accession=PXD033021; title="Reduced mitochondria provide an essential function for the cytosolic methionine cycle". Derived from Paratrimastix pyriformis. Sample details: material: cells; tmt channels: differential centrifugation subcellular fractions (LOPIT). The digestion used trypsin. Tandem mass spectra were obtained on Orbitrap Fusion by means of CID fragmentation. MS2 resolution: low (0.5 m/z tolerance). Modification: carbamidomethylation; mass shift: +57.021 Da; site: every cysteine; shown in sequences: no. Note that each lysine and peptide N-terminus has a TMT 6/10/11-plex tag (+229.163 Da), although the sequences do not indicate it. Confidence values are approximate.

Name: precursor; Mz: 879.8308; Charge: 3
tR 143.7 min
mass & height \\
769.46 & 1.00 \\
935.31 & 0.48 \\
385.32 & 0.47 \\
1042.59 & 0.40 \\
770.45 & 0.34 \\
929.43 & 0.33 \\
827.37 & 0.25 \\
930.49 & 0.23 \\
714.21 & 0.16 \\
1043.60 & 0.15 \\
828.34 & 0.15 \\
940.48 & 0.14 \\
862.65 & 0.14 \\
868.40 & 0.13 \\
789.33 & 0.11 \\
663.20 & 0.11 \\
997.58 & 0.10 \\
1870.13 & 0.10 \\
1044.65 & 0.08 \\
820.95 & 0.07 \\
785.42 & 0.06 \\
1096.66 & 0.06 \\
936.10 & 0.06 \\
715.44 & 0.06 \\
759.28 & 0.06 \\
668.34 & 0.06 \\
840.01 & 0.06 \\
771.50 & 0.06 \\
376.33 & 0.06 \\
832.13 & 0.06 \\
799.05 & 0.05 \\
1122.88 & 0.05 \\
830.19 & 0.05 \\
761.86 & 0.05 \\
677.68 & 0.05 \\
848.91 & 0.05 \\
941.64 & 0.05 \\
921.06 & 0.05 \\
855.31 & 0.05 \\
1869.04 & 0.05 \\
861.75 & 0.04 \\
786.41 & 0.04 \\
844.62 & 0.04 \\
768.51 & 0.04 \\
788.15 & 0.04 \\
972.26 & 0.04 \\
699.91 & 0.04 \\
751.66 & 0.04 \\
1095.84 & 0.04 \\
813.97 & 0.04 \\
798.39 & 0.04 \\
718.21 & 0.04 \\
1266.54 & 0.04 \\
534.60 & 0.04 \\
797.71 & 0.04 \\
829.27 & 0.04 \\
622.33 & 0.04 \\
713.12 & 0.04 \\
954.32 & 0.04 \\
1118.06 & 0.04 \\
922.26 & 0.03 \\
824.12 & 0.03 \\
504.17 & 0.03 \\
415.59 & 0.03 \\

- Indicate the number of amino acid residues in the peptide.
  A total of 21 residues.

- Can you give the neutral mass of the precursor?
  Using (m/z − 1.00728) × 3, the mass is 2636.471 Da.

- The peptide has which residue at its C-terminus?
  It is lysine (K).

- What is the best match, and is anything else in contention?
  ESAIEAVLPTLTDADIPPAQK
Conf.: secure

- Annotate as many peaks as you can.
  376.33 -> y1, 385.32 -> y5^2, 504.17 -> y2, 668.34 -> b11-H2O^2, 759.28 -> b5, 769.46 -> y5, 770.45 -> y5 13C, 785.42 -> b13^2, 789.33 -> y13-H2O^2, 798.39 -> y13^2, 820.95 -> b14^2, 929.43 -> b7, 930.49 -> b7 13C, 935.31 -> b16^2, 940.48 -> y16^2, 997.58 -> y7, 1042.59 -> b8, 1043.60 -> b8 13C, 1096.66 -> y19^2, 1869.04 -> b16

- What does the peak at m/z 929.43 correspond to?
  That peak, m/z 929.43, is b7: the first 7 residues (ESAIEAV), charge 1+.